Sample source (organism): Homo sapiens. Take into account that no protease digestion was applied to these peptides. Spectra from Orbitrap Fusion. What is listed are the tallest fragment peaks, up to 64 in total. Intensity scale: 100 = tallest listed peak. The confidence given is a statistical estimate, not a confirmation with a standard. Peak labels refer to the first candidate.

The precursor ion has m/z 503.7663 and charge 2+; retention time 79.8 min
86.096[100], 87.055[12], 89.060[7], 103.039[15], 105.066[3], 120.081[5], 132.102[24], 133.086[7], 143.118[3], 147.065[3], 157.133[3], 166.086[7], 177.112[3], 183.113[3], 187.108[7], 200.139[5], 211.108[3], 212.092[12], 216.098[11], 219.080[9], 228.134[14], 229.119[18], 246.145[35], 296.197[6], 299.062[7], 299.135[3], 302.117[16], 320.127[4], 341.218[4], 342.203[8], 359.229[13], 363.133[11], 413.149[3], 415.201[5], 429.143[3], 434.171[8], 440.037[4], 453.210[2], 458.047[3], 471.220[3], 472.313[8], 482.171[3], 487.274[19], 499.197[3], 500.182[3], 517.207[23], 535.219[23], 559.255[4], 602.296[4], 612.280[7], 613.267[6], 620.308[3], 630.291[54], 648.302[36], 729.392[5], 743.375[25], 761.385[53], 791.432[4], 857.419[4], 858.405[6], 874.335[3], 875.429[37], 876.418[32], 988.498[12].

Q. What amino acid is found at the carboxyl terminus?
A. It is leucine or isoleucine (L/I).

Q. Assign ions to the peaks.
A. 132.102 = y1 +L, 246.145 = y2 +N, 359.229 = y3 +L, 472.313 = y4 +I, 791.432 = y7 +M(ox)AT, 216.098 = b2 +SQ, 363.133 = b3 +M(ox), 434.171 = b4 +A, 535.219 = b5 +T, 648.302 = b6 +I, 761.385 = b7 +L, 875.429 = b8 +N, 228.134 = y2-H2O, 229.119 = y2-NH3, 341.218 = y3-H2O, 342.203 = y3-NH3, 299.135 = b3-CH4SO, 471.220 = b5-CH4SO, 517.207 = b5-H2O, 630.291 = b6-H2O, 743.375 = b7-H2O, 857.419 = b8-H2O, 858.405 = b8-NH3, 620.308 = a6, 219.080 = internal M(ox)A, 302.117 = internal M(ox)AT-H2O, 320.127 = internal M(ox)AT, 86.096 = Imm-L/I, 87.055 = Imm-N

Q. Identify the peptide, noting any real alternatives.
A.
#1 SQM(ox)ATILNL - 0.99